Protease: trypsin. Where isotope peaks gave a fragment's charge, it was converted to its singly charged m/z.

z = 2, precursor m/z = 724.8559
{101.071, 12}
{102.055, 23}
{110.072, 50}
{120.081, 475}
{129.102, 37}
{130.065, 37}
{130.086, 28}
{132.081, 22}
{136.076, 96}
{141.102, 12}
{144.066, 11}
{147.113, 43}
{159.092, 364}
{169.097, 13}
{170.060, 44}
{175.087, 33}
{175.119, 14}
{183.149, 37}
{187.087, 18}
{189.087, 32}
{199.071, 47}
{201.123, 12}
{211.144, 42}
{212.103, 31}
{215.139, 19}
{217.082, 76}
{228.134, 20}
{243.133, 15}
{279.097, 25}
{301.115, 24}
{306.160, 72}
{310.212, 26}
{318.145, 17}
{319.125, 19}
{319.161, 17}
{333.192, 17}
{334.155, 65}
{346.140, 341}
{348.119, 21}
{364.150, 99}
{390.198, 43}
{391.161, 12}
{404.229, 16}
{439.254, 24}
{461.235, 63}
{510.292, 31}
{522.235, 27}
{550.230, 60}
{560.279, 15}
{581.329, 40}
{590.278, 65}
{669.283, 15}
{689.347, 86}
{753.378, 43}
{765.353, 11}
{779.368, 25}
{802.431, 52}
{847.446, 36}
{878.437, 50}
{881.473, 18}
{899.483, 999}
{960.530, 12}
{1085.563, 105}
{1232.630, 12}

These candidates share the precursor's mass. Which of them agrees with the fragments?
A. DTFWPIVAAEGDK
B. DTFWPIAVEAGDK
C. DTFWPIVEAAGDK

Best fit: C
Count the b and y ions that match: 11 for A, 11 for B and 13 for C.

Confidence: 0.99
Assigned peaks: y1 +K = 147.113, y3 +GD = 319.161, y4 +A = 390.198, y5 +A = 461.235, y6 +E = 590.278, y7 +V = 689.347, y8 +I = 802.431, y9 +P = 899.483, y10 +W = 1085.563, y11 +F = 1232.630, b2 +DT = 217.082, b3 +F = 364.150, b4 +W = 550.230, y1-H2O = 129.102, y1-NH3 = 130.086, y9-H2O = 881.473, b2-H2O = 199.071, b3-H2O = 346.140, a2 = 189.087, a4 = 522.235, PI-CO internal = 183.149, PI internal = 211.144, FW-CO internal = 306.160, PIV internal = 310.212, FW internal = 334.155, PIVE internal = 439.254, PIVEA internal = 510.292, PIVEAA internal = 581.329, imm E = 102.055, imm F = 120.081, imm W = 159.092